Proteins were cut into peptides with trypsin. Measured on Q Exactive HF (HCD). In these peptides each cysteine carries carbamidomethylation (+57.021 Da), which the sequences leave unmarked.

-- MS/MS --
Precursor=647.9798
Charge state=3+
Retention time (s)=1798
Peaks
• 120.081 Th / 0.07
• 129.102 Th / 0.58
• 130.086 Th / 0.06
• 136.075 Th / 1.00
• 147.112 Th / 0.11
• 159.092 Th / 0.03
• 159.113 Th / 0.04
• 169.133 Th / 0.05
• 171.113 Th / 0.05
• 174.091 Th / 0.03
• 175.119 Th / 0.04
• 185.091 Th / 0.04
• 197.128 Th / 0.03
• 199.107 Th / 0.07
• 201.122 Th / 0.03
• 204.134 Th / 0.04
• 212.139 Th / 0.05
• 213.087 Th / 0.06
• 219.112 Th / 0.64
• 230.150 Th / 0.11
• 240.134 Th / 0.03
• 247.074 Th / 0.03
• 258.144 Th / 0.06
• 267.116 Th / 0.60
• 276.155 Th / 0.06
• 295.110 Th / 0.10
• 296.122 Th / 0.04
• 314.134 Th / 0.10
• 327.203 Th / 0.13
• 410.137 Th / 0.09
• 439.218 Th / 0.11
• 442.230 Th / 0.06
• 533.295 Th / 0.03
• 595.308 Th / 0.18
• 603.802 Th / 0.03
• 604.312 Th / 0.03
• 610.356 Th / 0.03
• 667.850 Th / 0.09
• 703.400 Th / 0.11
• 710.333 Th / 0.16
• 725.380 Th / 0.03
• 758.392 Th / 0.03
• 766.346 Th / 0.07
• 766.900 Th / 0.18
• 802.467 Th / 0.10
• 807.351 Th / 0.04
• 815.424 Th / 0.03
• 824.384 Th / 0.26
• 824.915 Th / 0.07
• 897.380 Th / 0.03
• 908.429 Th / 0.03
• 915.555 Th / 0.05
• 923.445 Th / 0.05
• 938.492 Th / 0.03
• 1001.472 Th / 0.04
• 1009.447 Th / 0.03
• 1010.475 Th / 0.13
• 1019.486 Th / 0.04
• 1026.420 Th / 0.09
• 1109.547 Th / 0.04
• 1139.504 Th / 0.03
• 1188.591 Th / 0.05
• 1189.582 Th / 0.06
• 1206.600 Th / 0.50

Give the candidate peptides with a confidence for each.
YMDPTKPVSVNN[+0.9840]GVYEK (almost certain, 99%)

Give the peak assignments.
129.10  y1-H2O+
130.09  y1-NH3+
136.08  imm. Y
147.11  y1+
169.13  int(PV-CO)
171.11  int(PT-CO)
185.09  int(DP-CO)
197.13  int(PV)
199.11  int(PT)
212.14  int(TK-H2O)
213.09  int(DP)
230.15  int(TK)
247.07  int(MD)
258.14  y2-H2O+
267.12  a2+
276.16  y2+
295.11  b2+
296.12  int(DPT-H2O)
314.13  int(DPT)
327.20  int(PTK)
410.14  b3+
439.22  y3+
442.23  int(DPTK)
595.31  y5+
603.80  y11++
610.36  int(PTKPVS)
667.85  y12++
710.33  y6+
758.39  y14-NH3++
766.90  y14++
807.35  y7-NH3+
824.38  y7+
923.45  y8+
1001.47  b9-H2O+
1010.48  y9+
1019.49  b9+
1109.55  y10+
1188.59  y11-H2O+
1189.58  y11-NH3+
1206.60  y11+

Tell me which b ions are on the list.
b2, b3 and b9.

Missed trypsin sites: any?
No missed sites.